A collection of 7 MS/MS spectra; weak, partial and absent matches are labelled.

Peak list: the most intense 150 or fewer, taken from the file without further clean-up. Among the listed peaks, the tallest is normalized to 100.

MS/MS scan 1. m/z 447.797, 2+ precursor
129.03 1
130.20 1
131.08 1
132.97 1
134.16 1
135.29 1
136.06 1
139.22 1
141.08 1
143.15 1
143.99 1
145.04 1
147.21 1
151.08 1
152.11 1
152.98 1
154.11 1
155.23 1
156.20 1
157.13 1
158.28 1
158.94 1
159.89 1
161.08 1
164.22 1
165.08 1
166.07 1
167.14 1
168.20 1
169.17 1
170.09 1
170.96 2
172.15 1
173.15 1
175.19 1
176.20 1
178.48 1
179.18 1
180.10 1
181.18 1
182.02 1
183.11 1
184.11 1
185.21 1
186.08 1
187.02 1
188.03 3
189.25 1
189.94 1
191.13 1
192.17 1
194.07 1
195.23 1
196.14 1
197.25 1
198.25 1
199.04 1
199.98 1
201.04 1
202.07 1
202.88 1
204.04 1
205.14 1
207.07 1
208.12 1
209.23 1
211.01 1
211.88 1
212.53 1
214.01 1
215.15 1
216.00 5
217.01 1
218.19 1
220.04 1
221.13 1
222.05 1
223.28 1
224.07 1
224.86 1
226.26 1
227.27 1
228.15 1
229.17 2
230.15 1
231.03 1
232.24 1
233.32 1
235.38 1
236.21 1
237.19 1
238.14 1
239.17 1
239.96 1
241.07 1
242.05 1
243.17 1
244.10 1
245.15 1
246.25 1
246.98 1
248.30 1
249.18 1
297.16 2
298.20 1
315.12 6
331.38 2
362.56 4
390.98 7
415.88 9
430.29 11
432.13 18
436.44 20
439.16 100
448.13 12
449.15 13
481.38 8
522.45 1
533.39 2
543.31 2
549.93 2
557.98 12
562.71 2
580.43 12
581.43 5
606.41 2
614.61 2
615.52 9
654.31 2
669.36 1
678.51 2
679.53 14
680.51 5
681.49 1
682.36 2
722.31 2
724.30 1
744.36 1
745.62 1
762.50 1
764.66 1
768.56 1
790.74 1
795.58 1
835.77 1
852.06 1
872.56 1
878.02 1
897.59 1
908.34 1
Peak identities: y4 = 481.38, y5 = 580.43, y6 = 679.53, y7 2+ = 390.98, b2 = 216.00, b3 = 315.12, y6-H2O 2+ = 331.38, b3-H2O = 297.16, a2 = 188.03, parent-H2O 2+ = 439.16, y5 M+1 = 581.43, y6 M+1 = 680.51
Call: NTVVPTK(+4)K(+4) (99%)
Formula: C39H63[2H]8N11O12
Bond coverage: 4 of 7
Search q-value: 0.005
Organism: Homo sapiens

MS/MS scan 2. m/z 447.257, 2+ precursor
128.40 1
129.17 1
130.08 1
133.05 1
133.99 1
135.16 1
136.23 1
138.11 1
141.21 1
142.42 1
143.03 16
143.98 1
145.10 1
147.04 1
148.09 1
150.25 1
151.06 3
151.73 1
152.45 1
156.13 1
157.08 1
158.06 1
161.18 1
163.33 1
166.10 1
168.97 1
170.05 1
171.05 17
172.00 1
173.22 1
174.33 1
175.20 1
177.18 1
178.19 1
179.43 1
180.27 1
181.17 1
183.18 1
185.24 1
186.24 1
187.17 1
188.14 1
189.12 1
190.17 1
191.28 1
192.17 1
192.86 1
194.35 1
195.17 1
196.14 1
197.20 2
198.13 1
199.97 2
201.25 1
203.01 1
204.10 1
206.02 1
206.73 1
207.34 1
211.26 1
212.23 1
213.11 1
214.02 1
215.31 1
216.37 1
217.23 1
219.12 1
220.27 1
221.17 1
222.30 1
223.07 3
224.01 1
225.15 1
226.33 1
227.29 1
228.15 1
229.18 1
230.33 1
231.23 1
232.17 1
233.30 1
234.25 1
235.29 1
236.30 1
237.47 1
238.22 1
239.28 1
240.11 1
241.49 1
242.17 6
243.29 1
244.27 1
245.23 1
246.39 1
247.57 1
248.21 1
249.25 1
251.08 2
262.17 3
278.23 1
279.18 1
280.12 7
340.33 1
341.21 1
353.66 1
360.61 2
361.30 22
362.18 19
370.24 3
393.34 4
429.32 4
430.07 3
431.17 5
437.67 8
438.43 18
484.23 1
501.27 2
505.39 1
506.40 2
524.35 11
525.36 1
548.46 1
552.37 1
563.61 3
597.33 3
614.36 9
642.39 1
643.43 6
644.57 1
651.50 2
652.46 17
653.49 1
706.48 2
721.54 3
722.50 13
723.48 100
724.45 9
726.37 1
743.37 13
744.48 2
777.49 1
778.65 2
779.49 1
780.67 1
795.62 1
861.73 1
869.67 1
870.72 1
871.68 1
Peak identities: y1 = 151.06, y2 = 280.12, y3 = 393.34, y4 = 524.35, y5 = 652.46, y6 = 723.48, b2 = 171.05, b3 = 242.17, b4 = 370.24, b5 = 501.27, b6 = 614.36, b7 = 743.37, y2-H2O = 262.17, b6-NH3 = 597.33, a2 = 143.03, parent-H2O 2+ = 438.43, y4 M+1 = 525.36, y5 M+1 = 653.49, y6 M+1 = 724.45, b7 M+1 = 744.48
Call: GIAQMLEK(+4) (99%)
Formula: C38H64[2H]4N10O12S
Bond coverage: 6 of 7
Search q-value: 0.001
Organism: Homo sapiens

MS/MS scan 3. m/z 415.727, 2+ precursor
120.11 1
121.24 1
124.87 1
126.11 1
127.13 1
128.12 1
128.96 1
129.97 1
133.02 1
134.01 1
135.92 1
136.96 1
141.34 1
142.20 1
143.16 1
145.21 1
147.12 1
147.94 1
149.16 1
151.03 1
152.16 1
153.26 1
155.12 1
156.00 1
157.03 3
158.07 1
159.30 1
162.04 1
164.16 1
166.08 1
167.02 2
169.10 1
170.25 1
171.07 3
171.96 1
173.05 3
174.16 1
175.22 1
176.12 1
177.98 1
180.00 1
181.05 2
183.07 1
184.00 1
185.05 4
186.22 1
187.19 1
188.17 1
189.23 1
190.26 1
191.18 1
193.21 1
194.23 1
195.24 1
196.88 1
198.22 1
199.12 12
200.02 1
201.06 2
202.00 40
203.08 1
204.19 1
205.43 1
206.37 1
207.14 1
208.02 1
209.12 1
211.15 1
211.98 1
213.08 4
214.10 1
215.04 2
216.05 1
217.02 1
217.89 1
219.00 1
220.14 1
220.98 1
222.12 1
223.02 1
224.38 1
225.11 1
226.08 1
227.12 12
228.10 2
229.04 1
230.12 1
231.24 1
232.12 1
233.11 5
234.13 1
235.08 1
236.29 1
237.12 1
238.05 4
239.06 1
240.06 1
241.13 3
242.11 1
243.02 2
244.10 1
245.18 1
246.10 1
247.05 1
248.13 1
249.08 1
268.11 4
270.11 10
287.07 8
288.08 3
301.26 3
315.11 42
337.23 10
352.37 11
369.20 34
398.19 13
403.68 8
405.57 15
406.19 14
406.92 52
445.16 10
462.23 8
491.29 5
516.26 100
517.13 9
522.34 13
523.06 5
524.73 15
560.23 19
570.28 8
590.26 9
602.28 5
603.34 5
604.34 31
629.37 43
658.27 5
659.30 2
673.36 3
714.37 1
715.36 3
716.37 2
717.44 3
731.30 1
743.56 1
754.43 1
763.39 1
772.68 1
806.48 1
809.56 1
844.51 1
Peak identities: y2 = 268.11, y3 = 369.20, y4 = 516.26, y5 = 629.37, b2 = 202.00, b3 = 315.11, b4 = 462.23, b2-NH3 = 185.05, b4-NH3 = 445.16, a3 = 287.07, parent-H2O 2+ = 406.92, y4 M+1 = 517.13
Call: SNLFTSR(+6) (50%); or SNIFTSR(+6) (50%)
The sequence fits with Ile and with Leu.

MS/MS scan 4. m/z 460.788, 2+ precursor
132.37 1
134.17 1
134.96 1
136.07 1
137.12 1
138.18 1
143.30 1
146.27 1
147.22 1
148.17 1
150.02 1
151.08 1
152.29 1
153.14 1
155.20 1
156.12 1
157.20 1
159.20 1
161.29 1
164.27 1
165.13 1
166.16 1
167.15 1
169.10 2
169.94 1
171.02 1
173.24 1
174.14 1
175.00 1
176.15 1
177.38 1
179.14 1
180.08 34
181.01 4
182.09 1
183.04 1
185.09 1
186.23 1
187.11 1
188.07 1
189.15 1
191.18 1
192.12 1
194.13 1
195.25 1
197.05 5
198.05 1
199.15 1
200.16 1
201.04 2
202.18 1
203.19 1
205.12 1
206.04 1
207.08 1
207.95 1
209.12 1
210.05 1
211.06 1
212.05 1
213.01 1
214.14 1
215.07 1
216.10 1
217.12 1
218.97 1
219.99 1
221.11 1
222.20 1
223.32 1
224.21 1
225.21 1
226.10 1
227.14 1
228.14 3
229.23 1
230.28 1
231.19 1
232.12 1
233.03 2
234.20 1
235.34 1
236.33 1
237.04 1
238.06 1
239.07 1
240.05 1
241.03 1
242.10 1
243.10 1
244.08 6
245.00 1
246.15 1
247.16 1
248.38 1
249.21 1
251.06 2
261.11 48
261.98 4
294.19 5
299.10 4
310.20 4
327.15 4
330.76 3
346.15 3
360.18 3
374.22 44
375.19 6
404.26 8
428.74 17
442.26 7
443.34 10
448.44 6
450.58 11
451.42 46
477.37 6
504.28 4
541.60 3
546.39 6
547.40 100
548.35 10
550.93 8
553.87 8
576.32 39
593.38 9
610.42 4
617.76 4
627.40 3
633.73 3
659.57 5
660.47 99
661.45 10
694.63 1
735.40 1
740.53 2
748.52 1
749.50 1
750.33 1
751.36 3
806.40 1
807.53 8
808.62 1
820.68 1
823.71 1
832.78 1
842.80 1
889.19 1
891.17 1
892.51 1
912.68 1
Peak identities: y2 = 294.19, y5 = 547.40, y6 = 660.47, y6 2+ = 330.76, y7 = 807.53, y7 2+ = 404.26, b2 = 261.11, b3 = 374.22, b6 = 627.40, b7 = 740.53, a3 = 346.15, a4 = 443.34, parent-H2O 2+ = 451.42, b3 M+1 = 375.19, y5 M+1 = 548.35, y6 M+1 = 661.45, y7 M+1 = 808.62
Call: IM(ox)LPGVLR(+6) (99%)
Formula: C35[13C]6H75N11O10S
Bond coverage: 5 of 7
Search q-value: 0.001
Organism: Homo sapiens

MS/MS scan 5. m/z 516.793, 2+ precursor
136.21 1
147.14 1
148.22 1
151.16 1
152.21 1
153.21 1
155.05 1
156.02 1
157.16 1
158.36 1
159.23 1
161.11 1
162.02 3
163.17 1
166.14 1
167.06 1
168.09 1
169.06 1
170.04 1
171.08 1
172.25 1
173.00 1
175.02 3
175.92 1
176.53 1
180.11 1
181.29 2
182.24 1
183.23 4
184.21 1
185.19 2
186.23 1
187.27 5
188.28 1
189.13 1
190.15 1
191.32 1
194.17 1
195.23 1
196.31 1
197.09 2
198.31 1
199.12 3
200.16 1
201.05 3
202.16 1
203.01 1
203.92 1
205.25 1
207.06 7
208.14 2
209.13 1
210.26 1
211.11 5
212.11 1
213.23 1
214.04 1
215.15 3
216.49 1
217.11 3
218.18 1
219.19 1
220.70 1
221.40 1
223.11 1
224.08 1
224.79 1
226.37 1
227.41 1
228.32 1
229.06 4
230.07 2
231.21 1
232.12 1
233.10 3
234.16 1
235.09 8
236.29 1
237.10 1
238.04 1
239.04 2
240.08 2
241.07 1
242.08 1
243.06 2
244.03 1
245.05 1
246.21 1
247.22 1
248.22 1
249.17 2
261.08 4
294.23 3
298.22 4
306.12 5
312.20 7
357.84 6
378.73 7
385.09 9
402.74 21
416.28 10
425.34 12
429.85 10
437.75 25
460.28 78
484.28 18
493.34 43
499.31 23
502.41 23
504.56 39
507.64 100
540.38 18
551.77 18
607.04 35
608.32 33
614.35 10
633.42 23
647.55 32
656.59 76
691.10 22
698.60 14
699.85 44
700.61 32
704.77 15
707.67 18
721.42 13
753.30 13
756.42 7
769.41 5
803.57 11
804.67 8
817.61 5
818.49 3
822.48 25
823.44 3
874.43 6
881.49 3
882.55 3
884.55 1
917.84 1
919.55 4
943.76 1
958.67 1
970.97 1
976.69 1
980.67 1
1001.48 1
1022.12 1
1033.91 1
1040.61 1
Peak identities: y1 = 181.29, y4 = 493.34, y5 = 608.32, y6 = 721.42, y7 = 822.48, y8 = 919.55, y8 2+ = 460.28, b2 = 211.11, b3 = 312.20, b4 = 425.34, b5 = 540.38, y7-H2O 2+ = 402.74, b3-H2O = 294.23, a2 = 183.23, parent-H2O 2+ = 507.64, y7 M+1 = 823.44
Call: LPTIDPNTR(+6) (99%)
Formula: C38[13C]6H75N13O15
Bond coverage: 6 of 8
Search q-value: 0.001
Organism: Homo sapiens

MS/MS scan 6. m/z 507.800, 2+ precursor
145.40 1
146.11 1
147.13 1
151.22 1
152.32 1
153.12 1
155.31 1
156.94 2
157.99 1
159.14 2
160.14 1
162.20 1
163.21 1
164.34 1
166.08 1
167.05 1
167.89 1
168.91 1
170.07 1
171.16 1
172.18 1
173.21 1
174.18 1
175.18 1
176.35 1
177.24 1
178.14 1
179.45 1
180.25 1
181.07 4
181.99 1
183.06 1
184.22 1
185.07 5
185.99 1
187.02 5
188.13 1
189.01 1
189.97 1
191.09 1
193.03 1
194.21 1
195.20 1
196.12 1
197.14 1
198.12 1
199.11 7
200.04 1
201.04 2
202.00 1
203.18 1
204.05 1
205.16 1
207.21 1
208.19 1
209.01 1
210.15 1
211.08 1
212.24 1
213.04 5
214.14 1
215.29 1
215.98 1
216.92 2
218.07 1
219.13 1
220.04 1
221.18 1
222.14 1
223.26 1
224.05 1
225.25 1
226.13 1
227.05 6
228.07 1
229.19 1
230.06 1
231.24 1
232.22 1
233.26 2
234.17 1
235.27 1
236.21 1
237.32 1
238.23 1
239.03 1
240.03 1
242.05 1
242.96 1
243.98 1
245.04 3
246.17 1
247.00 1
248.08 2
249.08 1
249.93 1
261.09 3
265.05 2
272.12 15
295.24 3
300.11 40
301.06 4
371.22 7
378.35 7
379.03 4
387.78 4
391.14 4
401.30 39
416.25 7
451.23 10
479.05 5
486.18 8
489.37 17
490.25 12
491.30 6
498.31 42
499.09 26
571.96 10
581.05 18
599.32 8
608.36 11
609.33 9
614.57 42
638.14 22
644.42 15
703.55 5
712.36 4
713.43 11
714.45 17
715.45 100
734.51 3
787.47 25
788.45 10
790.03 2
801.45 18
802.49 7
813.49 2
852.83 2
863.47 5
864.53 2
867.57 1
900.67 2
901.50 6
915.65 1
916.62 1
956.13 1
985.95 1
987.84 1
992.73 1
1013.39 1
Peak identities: y4 = 416.25, y6 = 644.42, y7 = 715.45, y8 = 901.50, y8 2+ = 451.23, b2 = 300.11, b3 = 371.22, b4 = 486.18, b5 = 599.32, a2 = 272.12, parent-H2O 2+ = 498.31, immonium W = 159.14
Call: IWADIPAPK(+4) (99%)
Formula: C49H71[2H]4N11O12
Bond coverage: 5 of 8
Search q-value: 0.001
Organism: Homo sapiens

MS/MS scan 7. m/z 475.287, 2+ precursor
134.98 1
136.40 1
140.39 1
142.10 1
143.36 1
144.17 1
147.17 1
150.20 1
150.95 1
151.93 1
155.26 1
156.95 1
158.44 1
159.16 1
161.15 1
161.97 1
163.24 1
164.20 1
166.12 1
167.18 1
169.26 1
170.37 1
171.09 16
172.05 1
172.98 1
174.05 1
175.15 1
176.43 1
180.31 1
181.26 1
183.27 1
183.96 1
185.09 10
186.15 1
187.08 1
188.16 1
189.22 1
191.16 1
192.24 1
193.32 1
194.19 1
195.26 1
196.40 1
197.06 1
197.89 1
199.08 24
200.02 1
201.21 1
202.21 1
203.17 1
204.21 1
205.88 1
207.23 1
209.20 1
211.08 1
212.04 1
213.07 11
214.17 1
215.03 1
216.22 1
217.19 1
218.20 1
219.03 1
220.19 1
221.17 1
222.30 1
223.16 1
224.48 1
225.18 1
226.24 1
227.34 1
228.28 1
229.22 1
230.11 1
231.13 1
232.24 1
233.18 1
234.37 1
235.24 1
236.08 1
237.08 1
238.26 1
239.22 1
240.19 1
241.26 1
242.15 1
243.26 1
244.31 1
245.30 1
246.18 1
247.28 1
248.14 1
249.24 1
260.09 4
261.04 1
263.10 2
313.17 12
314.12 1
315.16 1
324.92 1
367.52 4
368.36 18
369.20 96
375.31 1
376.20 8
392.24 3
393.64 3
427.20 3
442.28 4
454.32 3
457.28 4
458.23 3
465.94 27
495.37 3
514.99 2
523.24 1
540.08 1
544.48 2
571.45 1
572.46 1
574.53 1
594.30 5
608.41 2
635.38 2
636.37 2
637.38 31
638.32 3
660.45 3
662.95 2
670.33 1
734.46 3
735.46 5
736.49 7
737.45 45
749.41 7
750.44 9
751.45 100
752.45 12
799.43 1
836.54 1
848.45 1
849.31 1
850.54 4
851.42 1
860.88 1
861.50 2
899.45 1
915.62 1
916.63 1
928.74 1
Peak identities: y3 = 427.20, y5 = 637.38, y6 = 751.45, y6 2+ = 376.20, y7 = 850.54, b2 = 199.08, b3 = 313.17, y6-NH3 = 734.46, b4-H2O = 392.24, a2 = 171.09, a5 = 495.37, parent-H2O 2+ = 465.94, y5 M+1 = 638.32, y6 M+1 = 752.45, y7 M+1 = 851.42
Call: VVNPLFEK(+4) (99%)
Formula: C45H68[2H]4N10O12
Bond coverage: 4 of 7
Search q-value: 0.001
Organism: Homo sapiens

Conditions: The sample was sourced from Homo sapiens. Sample details: strain: Flp-In T-REx 293; material: cells; time: 3 h induction. Enzyme: trypsin. Spectrometer: LTQ Orbitrap Elite. Fragment masses are of low resolution, good to about 0.5 m/z.